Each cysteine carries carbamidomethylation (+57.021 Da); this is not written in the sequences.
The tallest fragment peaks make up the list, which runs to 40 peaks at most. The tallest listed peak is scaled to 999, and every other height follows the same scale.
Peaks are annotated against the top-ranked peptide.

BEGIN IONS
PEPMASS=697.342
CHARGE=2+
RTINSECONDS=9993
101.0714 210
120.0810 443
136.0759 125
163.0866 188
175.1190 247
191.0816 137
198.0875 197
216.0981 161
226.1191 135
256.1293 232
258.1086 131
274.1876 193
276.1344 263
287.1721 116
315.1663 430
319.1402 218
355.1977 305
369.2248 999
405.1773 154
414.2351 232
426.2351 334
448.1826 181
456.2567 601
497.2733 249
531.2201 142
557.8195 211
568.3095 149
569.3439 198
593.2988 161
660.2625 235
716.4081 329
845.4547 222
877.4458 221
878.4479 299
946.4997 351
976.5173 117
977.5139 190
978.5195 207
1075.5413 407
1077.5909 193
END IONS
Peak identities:
y1 +R 175.1190
y3 +PP 369.2248
y4 +S 456.2567
y5 +L 569.3439
y6 +F 716.4081
y7 +E 845.4547
y8 +T 946.4997
y9 +E 1075.5413
b1 +[+43.0058]-F 191.0816
b2 +Q 319.1402
b3 +E 448.1826
y10-H2O++ 593.2988
b4-H2O 531.2201
b5-H2O 660.2625
a1 163.0866
int(QE) 258.1086
Imm-Q 101.0714
Imm-F 120.0810
Top hit: [+43.0058]-FQETEFLSPPR, high, 99%
Modifications: carbamylation on the N-terminus | Intensity explained: 53% | Bond coverage: 9 of 10 | Protein: Lamina-associated polypeptide 2, isoform alpha (TMPO, P42166) | Position in protein: 417-427 | Protein's organism: Homo sapiens

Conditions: Species: Homo sapiens. Experimental condition: material: cells; strain: 143B.TK- and its rho0 derivative (mixed); method: SILAC labelling, Q Exactive; silac mix: rho0 cells versus parental 143B.TK- cells. Protein cleavage by trypsin. Frag. method: HCD.